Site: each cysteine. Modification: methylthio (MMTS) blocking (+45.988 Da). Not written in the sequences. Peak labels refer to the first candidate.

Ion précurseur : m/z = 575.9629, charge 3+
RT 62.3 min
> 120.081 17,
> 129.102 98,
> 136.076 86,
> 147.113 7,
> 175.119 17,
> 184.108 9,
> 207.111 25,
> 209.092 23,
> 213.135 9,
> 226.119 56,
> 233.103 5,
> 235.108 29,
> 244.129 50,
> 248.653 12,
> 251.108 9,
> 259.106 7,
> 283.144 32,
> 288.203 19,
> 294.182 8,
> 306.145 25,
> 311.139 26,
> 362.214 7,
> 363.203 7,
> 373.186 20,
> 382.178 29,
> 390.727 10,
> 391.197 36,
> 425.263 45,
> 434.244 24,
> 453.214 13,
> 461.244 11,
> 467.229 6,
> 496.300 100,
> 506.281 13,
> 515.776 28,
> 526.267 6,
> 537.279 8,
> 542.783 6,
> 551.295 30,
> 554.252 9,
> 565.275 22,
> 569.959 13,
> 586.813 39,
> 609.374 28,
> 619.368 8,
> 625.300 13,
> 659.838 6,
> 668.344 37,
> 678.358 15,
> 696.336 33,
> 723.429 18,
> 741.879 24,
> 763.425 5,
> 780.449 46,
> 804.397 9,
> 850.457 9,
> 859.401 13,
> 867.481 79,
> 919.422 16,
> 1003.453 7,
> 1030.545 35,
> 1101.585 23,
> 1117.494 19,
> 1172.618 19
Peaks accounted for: imm F 120.081; imm Y 136.076; y1 175.119; y3^2 213.135; b2-H2O 226.119; int YA 235.108; b2 244.129; y4^2 248.653; int SGN 259.106; int FY-CO 283.144; y2 288.203; int YAA 306.145; int FY 311.139; y6^2 362.214; a3 363.203; b3-H2O 373.186; int FYA 382.178; y7^2 390.727; b3 391.197; y3 425.263; y8^2 434.244; int FYAA 453.214; y4 496.300; y9^2 515.776; y10-NH3^2 542.783; y10^2 551.295; precursor-H2O^3 569.959; y11^2 586.813; b5 625.300; y12-NH3^2 659.838; y12^2 668.344; b6 696.336; y6 723.429; y13^2 741.879; y7-NH3 763.425; y7 780.449; y8-NH3 850.457; b7 859.401; y8 867.481; b9 1003.453; y9 1030.545; y10 1101.585; b10 1117.494; y11 1172.618
Call: DKFYAAYSGNIAHLR [0.99]
Modifications: none
Elemental formula: C79H116N22O22
Calculated monoisotopic mass: 1724.8635 Da
Precursor error: +2.0 ppm
Backbone bonds with an ion: 13 of 14
Residues the ladder does not order: D1-K2

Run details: Derived from Paramecium triaurelia. Enzyme: trypsin. The data come from LTQ Orbitrap Elite.